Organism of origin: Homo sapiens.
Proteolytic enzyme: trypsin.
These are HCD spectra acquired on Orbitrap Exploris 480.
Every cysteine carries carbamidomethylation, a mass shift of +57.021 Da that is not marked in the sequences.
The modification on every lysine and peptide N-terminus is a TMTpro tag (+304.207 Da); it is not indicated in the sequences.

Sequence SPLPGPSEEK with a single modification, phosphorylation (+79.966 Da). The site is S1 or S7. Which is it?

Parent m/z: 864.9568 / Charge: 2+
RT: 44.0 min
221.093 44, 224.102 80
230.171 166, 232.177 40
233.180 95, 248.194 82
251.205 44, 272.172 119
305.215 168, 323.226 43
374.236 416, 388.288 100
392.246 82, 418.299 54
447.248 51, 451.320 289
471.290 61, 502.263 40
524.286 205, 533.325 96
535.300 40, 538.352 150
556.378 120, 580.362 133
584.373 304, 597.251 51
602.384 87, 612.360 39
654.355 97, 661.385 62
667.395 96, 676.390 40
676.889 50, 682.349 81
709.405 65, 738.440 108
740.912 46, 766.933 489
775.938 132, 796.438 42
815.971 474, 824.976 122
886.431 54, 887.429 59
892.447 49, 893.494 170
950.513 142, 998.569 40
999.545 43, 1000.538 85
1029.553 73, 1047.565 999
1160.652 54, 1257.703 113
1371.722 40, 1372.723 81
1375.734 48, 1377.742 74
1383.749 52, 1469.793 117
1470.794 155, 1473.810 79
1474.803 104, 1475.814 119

The evidence from y7++ at 524.286, y5 at 893.494 and y7 at 1047.565 fits S1 and not S7. The residue carrying it is S1: S[+79.9663]PLPGPSEEK.

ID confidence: 0.99
Peak identities: 1047.57 y7; 815.97 p-H3PO4++; 584.37 b3-H3PO4; 451.32 y1; 524.29 y7++; 893.49 y5; 305.22 whole tag; 950.51 y6; 580.36 y2; 1257.70 y9; 738.44 b5-H3PO4; 654.36 a3; 682.35 b3; 1029.55 y7-H2O; 709.41 y3; 471.29 b2-H3PO4; 1160.65 y8; 597.25 internal PGPSEE; 447.25 y5++; 796.44 y4